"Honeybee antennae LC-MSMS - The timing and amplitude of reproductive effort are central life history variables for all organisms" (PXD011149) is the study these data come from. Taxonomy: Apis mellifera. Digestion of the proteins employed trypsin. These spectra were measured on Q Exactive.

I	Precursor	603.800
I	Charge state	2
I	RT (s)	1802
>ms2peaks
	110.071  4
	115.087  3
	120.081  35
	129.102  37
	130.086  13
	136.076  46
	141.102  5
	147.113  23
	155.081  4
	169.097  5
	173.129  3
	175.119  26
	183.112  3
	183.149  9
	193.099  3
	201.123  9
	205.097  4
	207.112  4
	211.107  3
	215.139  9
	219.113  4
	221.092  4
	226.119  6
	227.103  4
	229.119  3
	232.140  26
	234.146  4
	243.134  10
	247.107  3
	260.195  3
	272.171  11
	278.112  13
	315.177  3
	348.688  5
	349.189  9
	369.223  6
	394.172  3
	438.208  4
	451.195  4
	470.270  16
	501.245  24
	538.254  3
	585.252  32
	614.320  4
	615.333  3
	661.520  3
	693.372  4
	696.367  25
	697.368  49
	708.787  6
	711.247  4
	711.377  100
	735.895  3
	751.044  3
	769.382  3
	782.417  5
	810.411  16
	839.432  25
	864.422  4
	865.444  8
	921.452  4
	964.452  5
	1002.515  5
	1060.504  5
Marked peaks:
m/z 711.377: y7
m/z 136.076: Imm-Y
m/z 120.081: Imm-F
m/z 175.119: y1
m/z 232.140: y2
m/z 839.432: y9
m/z 501.245: y5
m/z 278.112: internal-GYG
m/z 226.119: internal-GAP
m/z 141.102: internal-AP-CO
m/z 782.417: y8
m/z 1002.515: y10
m/z 169.097: internal-AP
m/z 205.097: b2
m/z 221.092: internal-GY
m/z 155.081: internal-GP
m/z 693.372: y7-H2O
m/z 614.320: y6
m/z 193.099: internal-GY-CO
Best hit: FGYGAPIGPDGR (99%)
Calculated mass: 1205.5829 Da; Cleavages seen: 8 of 11; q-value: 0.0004; Measured neutral mass: 1205.585 Da